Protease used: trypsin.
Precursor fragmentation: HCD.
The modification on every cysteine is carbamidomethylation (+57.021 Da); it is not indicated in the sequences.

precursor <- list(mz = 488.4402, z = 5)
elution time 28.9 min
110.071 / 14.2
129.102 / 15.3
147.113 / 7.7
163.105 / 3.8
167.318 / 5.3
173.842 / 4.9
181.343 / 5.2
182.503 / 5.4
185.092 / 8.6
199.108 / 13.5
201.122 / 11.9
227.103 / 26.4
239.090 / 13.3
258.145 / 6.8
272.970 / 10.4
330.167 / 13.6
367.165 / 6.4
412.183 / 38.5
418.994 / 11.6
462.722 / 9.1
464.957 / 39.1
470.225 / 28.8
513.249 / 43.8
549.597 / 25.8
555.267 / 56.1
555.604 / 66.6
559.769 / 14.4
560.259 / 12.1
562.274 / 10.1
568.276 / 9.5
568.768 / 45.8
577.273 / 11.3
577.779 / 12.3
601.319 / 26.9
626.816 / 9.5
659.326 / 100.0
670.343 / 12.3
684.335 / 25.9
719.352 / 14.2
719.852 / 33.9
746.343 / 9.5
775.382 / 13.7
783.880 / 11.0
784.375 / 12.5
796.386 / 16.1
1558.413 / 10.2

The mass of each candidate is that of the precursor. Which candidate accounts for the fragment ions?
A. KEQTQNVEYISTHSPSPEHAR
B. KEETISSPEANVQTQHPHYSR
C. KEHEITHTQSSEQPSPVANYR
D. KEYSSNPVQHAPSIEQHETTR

KEETISSPEANVQTQHPHYSR, listed as B. The b and y ion matches total 2 for A, 14 for B, 1 for C and 1 for D.

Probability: 99%
Peak identities: 110.071 = immonium H, 185.092 = b(3)-18(2+), 199.108 = int PE-28, 201.122 = int IS, 227.103 = int PE, 258.145 = b(2), 330.167 = y(5)(2+), 412.183 = int PEAN, 462.722 = y(7)(2+), 470.225 = b(4)-18, 513.249 = y(8)(2+), 555.267 = y(14)(3+), 555.604 = y(14)(3+)+i, 562.274 = y(4), 568.276 = y(9)-18(2+), 568.768 = y(9)-17(2+), 577.273 = y(9)(2+), 577.779 = y(9)(2+)+i, 601.319 = b(5), 626.816 = y(10)(2+), 659.326 = y(5), 670.343 = b(6)-18, 719.352 = y(12)(2+), 775.382 = b(7), 783.880 = y(13)(2+), 796.386 = y(6)